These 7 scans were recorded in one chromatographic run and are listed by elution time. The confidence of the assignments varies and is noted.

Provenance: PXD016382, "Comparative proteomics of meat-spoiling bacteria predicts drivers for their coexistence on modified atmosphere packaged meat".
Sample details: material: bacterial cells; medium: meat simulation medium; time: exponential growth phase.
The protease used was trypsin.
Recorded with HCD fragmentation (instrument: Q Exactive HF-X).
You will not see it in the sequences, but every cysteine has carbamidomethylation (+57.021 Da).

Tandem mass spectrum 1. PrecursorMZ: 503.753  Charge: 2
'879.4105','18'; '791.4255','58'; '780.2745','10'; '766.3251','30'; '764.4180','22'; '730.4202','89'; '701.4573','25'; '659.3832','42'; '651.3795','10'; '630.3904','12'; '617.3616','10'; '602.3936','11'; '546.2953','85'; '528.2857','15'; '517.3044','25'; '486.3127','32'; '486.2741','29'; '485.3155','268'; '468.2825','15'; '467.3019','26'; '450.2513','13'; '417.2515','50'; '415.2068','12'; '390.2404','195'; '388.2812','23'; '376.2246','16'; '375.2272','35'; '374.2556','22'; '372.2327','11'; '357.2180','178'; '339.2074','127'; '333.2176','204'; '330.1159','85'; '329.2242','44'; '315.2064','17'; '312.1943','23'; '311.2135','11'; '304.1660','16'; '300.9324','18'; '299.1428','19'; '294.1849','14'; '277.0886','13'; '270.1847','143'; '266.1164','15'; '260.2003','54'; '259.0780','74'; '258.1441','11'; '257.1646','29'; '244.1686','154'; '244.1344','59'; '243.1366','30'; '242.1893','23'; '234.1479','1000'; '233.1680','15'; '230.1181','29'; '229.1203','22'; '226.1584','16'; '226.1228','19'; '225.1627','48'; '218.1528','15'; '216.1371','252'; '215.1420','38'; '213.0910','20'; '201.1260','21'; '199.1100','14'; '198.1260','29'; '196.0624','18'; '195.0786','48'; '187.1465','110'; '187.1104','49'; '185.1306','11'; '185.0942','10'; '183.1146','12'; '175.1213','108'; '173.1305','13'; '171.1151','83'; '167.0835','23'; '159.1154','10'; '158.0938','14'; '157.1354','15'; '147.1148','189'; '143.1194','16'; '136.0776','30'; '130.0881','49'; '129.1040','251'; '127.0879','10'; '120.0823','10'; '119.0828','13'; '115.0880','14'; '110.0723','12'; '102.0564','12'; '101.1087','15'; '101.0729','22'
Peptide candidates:
1) EM(ox)ALELER (probable)
Modifications: oxidation on M2
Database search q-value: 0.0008
Protein's organism: Carnobacterium maltaromaticum
Stretches of unproven order: E1-M2
Fragment annotation: a1+ at 102.0564; y1-NH3+ at 158.0938; y1+ at 175.1213; b2-CH4SO+ at 213.0910; b2-H2O+ at 259.0780; b2+ at 277.0886; y2+ at 304.1660; b3-H2O+ at 330.1159; y3+ at 417.2515; y4-H2O+ at 528.2857; y4+ at 546.2953; y5+ at 659.3832; y6+ at 730.4202

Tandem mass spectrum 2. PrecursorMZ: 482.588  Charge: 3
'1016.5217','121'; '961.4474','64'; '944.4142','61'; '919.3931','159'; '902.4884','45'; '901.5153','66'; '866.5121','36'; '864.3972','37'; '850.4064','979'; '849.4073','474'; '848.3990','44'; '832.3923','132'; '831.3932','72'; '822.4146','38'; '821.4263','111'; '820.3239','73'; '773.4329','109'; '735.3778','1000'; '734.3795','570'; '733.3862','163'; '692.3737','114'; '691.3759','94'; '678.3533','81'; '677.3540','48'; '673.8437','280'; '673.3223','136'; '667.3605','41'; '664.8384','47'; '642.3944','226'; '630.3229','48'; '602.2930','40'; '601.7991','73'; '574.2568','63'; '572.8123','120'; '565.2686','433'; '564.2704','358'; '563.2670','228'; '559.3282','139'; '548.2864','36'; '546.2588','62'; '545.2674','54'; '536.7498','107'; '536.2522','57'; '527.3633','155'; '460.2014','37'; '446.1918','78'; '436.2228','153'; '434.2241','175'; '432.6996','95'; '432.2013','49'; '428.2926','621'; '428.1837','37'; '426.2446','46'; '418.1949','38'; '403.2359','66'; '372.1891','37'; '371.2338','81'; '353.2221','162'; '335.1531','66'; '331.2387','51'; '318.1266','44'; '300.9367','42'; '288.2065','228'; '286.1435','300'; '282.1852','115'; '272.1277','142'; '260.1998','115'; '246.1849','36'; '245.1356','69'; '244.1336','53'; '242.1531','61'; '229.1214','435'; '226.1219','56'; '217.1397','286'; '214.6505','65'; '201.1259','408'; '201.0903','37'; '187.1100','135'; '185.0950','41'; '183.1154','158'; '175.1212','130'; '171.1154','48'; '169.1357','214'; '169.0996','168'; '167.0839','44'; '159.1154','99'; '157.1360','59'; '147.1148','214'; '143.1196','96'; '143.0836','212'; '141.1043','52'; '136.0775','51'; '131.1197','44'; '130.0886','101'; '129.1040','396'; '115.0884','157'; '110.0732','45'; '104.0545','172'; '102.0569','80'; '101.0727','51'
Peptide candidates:
1) VSDKDGAMDVPAIK (secure)
Modifications: none
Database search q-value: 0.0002
Protein's organism: Carnobacterium maltaromaticum
Stretches of unproven order: G6-A7
Fragment annotation: imm M at 104.0545; y1-H2O+ at 129.1040; y1-NH3+ at 130.0886; y1+ at 147.1148; a2+ at 159.1154; b2-H2O+ at 169.0996; b2+ at 187.1100; y4++ at 214.6505; y2+ at 260.1998; internal-PAI at 282.1852; y3+ at 331.2387; y4+ at 428.2926; internal-SDKD at 446.1918; b9++ at 460.2014; y5+ at 527.3633; b5+ at 545.2674; y11++ at 572.8123; y12++ at 630.3229; y6+ at 642.3944; y13-H2O++ at 664.8384; b7+ at 673.3223; y13++ at 673.8437; y7+ at 773.4329; b9+ at 919.3931; y10+ at 1016.5217

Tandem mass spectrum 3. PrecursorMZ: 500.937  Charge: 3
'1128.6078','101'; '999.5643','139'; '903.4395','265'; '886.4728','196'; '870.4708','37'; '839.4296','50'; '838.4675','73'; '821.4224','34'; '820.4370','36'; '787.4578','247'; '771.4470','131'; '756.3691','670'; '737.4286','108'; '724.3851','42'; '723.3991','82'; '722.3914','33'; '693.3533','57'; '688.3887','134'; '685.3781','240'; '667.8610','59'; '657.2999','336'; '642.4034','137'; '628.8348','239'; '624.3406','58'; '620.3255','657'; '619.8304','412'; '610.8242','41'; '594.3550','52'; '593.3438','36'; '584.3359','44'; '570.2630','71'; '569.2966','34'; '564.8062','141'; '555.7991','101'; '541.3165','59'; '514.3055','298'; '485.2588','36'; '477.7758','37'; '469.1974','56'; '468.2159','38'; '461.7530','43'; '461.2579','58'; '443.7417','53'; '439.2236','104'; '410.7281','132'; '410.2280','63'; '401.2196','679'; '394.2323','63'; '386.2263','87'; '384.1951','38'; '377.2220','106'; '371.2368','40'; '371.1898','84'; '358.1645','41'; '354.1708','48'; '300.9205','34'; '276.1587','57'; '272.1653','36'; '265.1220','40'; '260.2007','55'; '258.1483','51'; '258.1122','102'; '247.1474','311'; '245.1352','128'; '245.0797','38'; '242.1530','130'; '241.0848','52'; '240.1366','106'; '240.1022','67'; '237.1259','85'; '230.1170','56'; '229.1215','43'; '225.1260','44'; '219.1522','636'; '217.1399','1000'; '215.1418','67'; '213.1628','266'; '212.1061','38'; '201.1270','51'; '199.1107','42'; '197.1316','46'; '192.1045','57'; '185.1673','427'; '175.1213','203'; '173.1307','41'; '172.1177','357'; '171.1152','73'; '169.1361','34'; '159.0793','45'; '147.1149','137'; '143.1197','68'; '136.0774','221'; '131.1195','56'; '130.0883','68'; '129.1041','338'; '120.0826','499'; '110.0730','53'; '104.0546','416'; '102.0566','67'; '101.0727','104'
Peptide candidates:
1) MLQELDEKLPER (secure)
Modifications: none
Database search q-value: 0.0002
Protein's organism: Carnobacterium maltaromaticum
Stretches of unproven order: P10-E11
Fragment annotation: imm Q at 101.0727; imm E at 102.0566; imm M at 104.0546; y1+ at 175.1213; a2+ at 217.1399; b2+ at 245.1352; internal-ELD at 358.1645; internal-EKL at 371.2368; y6-H2O++ at 377.2220; y3-NH3+ at 384.1951; y6++ at 386.2263; y3+ at 401.2196; y7++ at 443.7417; y4+ at 514.3055; y9-H2O++ at 555.7991; y9++ at 564.8062; y10-H2O++ at 619.8304; y10-NH3++ at 620.3255; y10++ at 628.8348; y5+ at 642.4034; y11++ at 685.3781; y6+ at 771.4470; y7+ at 886.4728; y8+ at 999.5643; y9+ at 1128.6078
Probably co-isolated: VFVSMYEK, charge 2, m/z 501.76; its peaks: y1+ at 147.1149; b2+ at 247.1474; y2+ at 276.1587; y3+ at 439.2236; y4+ at 570.2630; y5+ at 657.2999; y6+ at 756.3691; y7+ at 903.4395

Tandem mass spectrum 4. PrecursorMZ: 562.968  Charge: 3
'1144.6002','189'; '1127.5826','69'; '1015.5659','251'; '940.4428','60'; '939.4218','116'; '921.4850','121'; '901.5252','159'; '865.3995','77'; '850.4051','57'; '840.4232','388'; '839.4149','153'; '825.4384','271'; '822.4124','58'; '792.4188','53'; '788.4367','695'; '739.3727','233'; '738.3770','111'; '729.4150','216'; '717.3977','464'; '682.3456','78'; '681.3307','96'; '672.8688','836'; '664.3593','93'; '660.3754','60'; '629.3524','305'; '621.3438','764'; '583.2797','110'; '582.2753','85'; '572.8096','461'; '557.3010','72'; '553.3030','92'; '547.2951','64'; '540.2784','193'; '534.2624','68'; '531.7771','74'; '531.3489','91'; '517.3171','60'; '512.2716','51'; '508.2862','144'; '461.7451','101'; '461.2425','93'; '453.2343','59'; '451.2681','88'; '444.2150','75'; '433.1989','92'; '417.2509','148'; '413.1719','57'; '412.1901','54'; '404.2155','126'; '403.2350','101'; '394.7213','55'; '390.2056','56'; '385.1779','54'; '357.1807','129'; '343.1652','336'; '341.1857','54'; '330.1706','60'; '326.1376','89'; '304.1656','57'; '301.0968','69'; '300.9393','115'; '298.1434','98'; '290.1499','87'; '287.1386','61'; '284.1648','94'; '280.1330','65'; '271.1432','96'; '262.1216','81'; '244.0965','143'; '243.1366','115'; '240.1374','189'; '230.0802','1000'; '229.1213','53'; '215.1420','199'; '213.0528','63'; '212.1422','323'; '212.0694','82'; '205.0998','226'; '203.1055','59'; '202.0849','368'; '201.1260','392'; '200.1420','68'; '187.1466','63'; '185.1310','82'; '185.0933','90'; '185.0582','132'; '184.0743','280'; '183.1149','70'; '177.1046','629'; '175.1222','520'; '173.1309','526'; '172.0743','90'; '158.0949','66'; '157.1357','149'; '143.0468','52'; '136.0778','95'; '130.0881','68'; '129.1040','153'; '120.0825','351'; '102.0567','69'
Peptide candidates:
1) NDISIENLAGEKIDR (secure)
Modifications: none
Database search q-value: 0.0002
Protein's organism: Carnobacterium maltaromaticum
Stretches of unproven order: N1-D2, E11-K12
Fragment annotation: imm E at 102.0567; internal-LA-CO at 157.1357; y1-NH3+ at 158.0949; internal-IS-CO at 173.1309; y1+ at 175.1222; internal-IS-H2O at 183.1149; internal-LA at 185.1310; internal-IS at 201.1260; a2+ at 202.0849; b2-H2O+ at 212.0694; b2-NH3+ at 213.0528; internal-IE-CO at 215.1420; internal-DI at 229.1213; b2+ at 230.0802; internal-IE at 243.1366; internal-EN at 244.0965; y2+ at 290.1499; b3-NH3+ at 326.1376; internal-SIE at 330.1706; b3+ at 343.1652; internal-IEN at 357.1807; y7++ at 394.7213; y3+ at 403.2350; b4-H2O+ at 412.1901; b4-NH3+ at 413.1719; internal-SIEN at 444.2150; y8++ at 451.2681; y9++ at 508.2862; y10++ at 572.8096; y11++ at 629.3524; y5+ at 660.3754; y12-NH3++ at 664.3593; y12++ at 672.8688; y6+ at 717.3977; y13++ at 729.4150; y7+ at 788.4367; y8+ at 901.5252; y9+ at 1015.5659; y10-NH3+ at 1127.5826

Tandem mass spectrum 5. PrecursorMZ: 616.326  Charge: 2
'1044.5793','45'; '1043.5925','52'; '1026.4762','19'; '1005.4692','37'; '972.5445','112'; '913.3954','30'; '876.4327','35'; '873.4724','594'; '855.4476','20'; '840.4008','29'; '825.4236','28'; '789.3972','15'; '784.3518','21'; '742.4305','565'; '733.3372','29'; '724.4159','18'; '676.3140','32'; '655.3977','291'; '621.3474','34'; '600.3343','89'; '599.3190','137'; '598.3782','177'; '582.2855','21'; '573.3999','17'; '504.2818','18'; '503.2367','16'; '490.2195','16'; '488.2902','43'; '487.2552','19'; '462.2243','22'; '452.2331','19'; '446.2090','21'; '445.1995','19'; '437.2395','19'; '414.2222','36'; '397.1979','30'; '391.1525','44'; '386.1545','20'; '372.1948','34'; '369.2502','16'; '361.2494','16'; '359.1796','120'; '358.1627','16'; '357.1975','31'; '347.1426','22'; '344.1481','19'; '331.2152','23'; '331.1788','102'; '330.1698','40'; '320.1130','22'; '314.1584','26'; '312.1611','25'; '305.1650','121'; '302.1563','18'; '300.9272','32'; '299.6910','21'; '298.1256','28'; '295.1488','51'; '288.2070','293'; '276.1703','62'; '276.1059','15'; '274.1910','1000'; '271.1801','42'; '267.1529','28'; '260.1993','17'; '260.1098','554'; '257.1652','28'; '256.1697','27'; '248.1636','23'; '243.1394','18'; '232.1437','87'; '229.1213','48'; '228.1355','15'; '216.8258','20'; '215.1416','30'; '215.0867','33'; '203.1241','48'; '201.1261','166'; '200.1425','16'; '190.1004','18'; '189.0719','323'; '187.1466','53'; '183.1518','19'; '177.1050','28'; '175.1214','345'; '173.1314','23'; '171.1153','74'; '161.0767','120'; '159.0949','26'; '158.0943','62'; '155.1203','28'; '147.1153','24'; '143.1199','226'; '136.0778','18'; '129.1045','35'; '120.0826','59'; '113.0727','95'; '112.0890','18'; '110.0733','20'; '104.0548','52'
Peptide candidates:
1) GMAVMSGPGLVGR (secure)
Modifications: none
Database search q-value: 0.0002
Protein's organism: Carnobacterium maltaromaticum
Stretches of unproven order: G1-M2, P8-L10
Fragment annotation: imm M at 104.0548; imm R-NH3 at 112.0890; internal-AV-CO at 143.1199; y1-NH3+ at 158.0943; a2+ at 161.0767; internal-AV at 171.1153; y1+ at 175.1214; b2+ at 189.0719; y2+ at 232.1437; b3+ at 260.1098; internal-MSG at 276.1059; y6++ at 299.6910; internal-MAV at 302.1563; y3+ at 331.2152; b4+ at 359.1796; y9++ at 437.2395; a5+ at 462.2243; b5+ at 490.2195; y6+ at 598.3782; y7+ at 655.3977; y8-H2O+ at 724.4159; y8+ at 742.4305; y9+ at 873.4724; y10+ at 972.5445

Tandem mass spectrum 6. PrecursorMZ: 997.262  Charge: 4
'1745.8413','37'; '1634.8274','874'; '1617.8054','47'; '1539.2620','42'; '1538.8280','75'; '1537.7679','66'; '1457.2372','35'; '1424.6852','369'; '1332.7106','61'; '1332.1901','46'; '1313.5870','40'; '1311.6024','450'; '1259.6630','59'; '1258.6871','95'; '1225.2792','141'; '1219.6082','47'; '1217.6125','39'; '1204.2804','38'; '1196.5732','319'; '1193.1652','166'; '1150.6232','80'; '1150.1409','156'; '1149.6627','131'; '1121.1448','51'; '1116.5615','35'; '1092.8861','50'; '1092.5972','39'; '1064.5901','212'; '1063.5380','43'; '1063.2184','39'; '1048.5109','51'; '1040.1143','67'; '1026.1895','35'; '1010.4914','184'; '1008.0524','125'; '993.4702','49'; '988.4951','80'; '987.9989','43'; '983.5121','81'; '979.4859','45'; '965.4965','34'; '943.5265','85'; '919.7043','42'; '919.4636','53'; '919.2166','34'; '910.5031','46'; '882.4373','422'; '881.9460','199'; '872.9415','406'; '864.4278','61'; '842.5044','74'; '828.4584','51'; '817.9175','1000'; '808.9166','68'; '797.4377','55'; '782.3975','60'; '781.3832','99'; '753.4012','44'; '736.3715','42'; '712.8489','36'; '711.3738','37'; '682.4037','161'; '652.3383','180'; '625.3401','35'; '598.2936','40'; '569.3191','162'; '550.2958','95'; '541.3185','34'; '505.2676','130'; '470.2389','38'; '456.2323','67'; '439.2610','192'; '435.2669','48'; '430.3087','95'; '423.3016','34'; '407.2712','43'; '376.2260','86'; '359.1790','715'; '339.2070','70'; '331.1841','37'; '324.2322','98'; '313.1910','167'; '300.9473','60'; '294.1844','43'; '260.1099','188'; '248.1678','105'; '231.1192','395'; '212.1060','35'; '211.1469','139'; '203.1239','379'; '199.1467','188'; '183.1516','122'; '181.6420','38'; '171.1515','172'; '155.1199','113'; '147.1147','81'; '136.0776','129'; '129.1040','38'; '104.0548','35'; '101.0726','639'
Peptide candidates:
1) VVNPETAAQYSYM(ox)MSGIIENASEISKGEKPVTDLGIK (favoured)
2) VVNPETAAQYSYMM(ox)SGIIENASEISKGEKPVTDLGIK (outside chance)
Same sequence; the site is what is uncertain.
Protein's organism: Carnobacterium maltaromaticum
Fragment annotation (best match): imm Q at 101.0726; imm M at 104.0548; y1-H2O+ at 129.1040; imm Y at 136.0776; y1+ at 147.1147; a2+ at 171.1515; b2+ at 199.1467; b3+ at 313.1910; y4+ at 430.3087; y10-H2O++ at 541.3185; b7+ at 711.3738; b8+ at 782.3975; y8+ at 842.5044; y34++++ at 919.2166; y34++++ M+1 at 919.4636; y18++ at 943.5265; y19++ at 1008.0524; y28+++ at 1026.1895; y20++ at 1064.5901; y21++ at 1121.1448; y22++ at 1149.6627; y23++ at 1193.1652; y34+++ at 1225.2792; y24++ at 1258.6871; y25++ at 1332.1901; y27++ at 1457.2372

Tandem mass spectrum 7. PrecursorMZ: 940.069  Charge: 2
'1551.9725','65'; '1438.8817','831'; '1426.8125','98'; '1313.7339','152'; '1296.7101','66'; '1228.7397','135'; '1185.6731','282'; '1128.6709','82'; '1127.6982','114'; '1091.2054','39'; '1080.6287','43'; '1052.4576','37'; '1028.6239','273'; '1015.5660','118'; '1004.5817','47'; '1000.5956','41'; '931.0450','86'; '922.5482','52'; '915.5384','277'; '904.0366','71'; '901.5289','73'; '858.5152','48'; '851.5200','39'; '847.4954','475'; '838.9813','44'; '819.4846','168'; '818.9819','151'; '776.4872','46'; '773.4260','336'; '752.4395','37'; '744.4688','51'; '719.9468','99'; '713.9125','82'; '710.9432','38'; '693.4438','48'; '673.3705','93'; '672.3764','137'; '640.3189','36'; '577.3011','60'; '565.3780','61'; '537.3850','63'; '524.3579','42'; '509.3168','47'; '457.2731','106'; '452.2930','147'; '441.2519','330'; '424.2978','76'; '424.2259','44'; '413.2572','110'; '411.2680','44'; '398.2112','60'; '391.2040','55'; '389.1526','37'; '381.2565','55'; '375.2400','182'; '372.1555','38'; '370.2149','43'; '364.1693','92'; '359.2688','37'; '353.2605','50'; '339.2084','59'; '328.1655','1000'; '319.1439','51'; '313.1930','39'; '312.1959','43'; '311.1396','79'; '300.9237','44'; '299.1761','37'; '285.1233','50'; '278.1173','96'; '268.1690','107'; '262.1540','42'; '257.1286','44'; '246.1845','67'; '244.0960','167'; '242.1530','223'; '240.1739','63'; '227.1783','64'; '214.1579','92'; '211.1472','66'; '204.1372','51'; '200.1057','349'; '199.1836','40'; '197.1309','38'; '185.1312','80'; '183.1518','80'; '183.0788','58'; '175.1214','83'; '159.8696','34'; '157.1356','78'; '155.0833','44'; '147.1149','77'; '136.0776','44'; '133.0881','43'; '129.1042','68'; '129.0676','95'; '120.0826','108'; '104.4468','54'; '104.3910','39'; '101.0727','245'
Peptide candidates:
1) AQQLPLTVLGNASNLIVK (secure)
Modifications: none
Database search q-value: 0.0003
Protein's organism: Carnobacterium maltaromaticum
Stretches of unproven order: A1-Q2, P5-L6, A12-L15
Fragment annotation: imm Q at 101.0727; y1-H2O+ at 129.1042; y1+ at 147.1149; b2-NH3+ at 183.0788; b2+ at 200.1057; y2+ at 246.1845; b3-NH3+ at 311.1396; internal-PLT at 312.1959; b3+ at 328.1655; internal-QLP at 339.2084; y3+ at 359.2688; internal-QQL at 370.2149; internal-PLTV at 411.2680; a4+ at 413.2572; b4-NH3+ at 424.2259; b4+ at 441.2519; internal-QLPL at 452.2930; y14-H2O++ at 710.9432; y14++ at 719.9468; y7+ at 744.4688; b7+ at 752.4395; y15++ at 776.4872; y8+ at 858.5152; y9+ at 915.5384; b10-NH3+ at 1004.5817; y10+ at 1028.6239; y11+ at 1127.6982; y12+ at 1228.7397; y14+ at 1438.8817; y15+ at 1551.9725